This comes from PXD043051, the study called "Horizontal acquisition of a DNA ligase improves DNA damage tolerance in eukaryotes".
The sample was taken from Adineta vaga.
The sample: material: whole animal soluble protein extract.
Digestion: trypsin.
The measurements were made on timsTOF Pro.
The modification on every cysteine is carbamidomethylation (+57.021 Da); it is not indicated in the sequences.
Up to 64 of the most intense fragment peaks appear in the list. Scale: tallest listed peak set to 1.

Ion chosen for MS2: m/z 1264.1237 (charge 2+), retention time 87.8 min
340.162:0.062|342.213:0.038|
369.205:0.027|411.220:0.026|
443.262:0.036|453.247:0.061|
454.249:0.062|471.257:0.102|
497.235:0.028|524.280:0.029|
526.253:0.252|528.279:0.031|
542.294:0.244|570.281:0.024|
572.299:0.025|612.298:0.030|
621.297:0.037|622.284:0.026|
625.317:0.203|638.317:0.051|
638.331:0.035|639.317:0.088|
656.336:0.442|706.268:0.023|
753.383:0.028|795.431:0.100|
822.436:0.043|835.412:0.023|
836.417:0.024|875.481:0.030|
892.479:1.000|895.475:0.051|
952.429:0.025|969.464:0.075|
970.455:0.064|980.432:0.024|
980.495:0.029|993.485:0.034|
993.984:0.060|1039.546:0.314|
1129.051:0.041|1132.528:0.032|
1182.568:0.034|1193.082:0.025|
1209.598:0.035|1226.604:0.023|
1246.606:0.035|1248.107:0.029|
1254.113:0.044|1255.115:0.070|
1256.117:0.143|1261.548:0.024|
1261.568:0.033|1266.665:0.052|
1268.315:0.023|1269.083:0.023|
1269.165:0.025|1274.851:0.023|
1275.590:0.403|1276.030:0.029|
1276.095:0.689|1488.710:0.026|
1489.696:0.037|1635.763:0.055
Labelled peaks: no assignments
Sequence: no confident match
Observed mass: 2526.233 Da